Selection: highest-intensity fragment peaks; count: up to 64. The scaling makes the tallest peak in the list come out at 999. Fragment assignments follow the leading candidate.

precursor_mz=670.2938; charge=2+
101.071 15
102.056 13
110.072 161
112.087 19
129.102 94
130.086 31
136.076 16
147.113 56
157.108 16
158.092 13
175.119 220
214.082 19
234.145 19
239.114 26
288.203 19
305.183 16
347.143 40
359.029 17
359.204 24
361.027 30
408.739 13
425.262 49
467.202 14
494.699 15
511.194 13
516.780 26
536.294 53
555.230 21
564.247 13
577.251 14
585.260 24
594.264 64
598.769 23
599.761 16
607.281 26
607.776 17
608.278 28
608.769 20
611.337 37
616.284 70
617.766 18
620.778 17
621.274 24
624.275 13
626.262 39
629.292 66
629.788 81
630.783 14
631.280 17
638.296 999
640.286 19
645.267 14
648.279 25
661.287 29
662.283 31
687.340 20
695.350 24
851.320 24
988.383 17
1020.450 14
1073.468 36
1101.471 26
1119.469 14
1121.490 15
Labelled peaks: 110.072 immonium H, 112.087 immonium R-NH3, 136.076 immonium Y, 157.108 y(1)-H2O, 158.092 y(1)-NH3, 175.119 y(1), 239.114 b(2), 288.203 y(2), 425.262 y(3), 638.296 prec-CH4SO(2+), 661.287 prec-H2O(2+), 988.383 b(8)-CH4SO, 1101.471 y(8)
Leading candidate: HTNYTM[Oxidation]EHIR and a sodium ion in place of a proton (+21.982 Da), position not fixed by the fragments - unlikely, 30%
Observed mass: 1338.573 Da

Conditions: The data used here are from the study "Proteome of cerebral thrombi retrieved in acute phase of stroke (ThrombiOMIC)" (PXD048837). The sample is from Homo sapiens. Recorded for this sample: material: cerebral thrombus; clinical group: acute ischemic stroke with large vessel occlusion; treatment: mechanical thrombectomy; extract: gel portion 130-40 kDa, in-gel tryptic digest. Cleavage enzyme: trypsin. Peptides were fragmented with HCD and the spectra were recorded on Q Exactive.